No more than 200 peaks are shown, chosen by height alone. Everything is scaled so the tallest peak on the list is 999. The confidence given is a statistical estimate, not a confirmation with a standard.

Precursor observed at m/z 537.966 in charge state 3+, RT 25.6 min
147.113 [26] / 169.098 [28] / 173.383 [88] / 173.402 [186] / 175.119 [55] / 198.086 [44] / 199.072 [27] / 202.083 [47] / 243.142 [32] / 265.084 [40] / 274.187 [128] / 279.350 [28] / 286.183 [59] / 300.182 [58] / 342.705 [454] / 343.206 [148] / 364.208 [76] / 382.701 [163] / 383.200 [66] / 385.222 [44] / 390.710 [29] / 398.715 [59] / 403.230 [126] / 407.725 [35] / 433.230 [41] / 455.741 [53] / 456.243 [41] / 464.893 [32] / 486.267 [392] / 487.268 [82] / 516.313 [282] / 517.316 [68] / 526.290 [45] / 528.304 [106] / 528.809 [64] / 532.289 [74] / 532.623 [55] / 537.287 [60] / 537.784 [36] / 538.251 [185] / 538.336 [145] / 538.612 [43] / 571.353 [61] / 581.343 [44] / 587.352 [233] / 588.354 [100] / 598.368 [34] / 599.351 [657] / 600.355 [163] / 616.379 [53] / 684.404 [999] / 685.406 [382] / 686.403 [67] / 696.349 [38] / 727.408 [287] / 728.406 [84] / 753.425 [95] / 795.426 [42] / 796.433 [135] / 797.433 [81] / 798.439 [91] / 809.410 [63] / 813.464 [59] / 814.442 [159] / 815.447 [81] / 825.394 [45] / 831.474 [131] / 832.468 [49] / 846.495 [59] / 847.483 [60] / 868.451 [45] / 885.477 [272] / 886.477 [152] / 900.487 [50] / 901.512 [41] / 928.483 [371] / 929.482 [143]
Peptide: RIDTIQSNPAIEVR
How sure: secure
Chemical formula: C68H118N22O23
Theoretical neutral mass: 1610.8740 Da
Share of listed intensity explained: 74%
Cleavages seen: 11 of 13
Protein match: Phenylalanine--tRNA ligase beta subunit (pheT, A0A0D8FSR6)
Residues: 405-418
Organism: Ferrimicrobium acidiphilum
Assignments:
internal PA 169.10
y1 175.12
internal SN 202.08
y2 274.19
b5++ 300.18
y6++ 342.71
y6++ 13C 343.21
b6++ 364.21
b3 385.22
b7-H2O++ 398.72
y3 403.23
b7++ 407.73
b8-H2O++ 455.74
b8-H2O++ 13C 456.24
b4 486.27
b4 13C 487.27
y4 516.31
y4 13C 517.32
prec-NH3+++ 532.29
prec-NH3+++ 13C 532.62
a5 571.35
b5-H2O 581.34
y5 587.35
y5 13C 588.35
b5 599.35
b5 13C 600.36
y6 684.40
y6 13C 685.41
b6 727.41
b6 13C 728.41
b7-H2O 796.43
b7-H2O 13C 797.43
y7 798.44
b7 814.44
b7 13C 815.45
y8-NH3 868.45
y8 885.48
y8 13C 886.48
a8 900.49
b8 928.48
b8 13C 929.48

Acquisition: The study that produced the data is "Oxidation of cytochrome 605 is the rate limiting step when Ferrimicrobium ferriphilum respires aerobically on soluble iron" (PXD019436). Material from Ferrimicrobium acidiphilum DSM 19497 was analysed. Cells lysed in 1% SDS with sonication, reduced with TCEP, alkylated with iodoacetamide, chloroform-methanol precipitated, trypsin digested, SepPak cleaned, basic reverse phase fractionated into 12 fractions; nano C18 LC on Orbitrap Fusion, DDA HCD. The sample: run type: fraction series; strain: DSM 19497; material: cells; fraction: basic reverse phase fraction 07. Proteolytic enzyme: trypsin. Data were collected with HCD fragmentation on Orbitrap Fusion.